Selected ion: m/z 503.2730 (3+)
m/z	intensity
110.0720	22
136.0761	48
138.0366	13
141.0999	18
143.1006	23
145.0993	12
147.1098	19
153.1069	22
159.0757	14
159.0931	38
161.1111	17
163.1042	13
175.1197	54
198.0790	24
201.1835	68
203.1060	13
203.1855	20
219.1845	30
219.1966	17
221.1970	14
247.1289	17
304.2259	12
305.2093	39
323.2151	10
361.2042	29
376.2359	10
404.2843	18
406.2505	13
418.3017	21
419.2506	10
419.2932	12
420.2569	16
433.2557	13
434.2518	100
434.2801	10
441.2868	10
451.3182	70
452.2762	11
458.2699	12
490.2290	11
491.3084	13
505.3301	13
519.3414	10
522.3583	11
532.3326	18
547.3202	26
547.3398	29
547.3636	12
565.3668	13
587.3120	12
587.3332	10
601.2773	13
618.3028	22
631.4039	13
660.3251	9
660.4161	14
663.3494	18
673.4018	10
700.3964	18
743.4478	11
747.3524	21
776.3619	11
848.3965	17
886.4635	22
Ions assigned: 159.0931 -> Imm-W, 175.1197 -> y1, 361.2042 -> y2, 434.2518 -> b1, 519.3414 -> a2, 547.3398 -> b2, 601.2773 -> y4-NH3, 618.3028 -> y4, 660.4161 -> b3, 743.4478 -> b4-H2O, 747.3524 -> y5, 848.3965 -> y6
ID: (itraq8)-ELLTEQEWR
How sure: near certain, 99%
Other candidates: none found
Modifications: an iTRAQ 8-plex tag on the N-terminus
Molecular formula: C60[13C]7H106N17[15N]O21
Precursor error: -0.9 ppm
Intensity explained: 27%
Backbone bonds with an ion: 7 of 8
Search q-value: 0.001
Neutral mass: 1506.797 Da
Order not shown by the fragments: Q6-E7

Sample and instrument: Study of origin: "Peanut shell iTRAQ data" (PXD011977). Organism of origin: Arachis hypogaea. Sample details: run type: fraction series; material: shell; extract: high-pH reversed-phase peptide fraction; itraq channels: mixed treatment conditions. The protease used was trypsin. MS/MS acquired on TripleTOF 5600.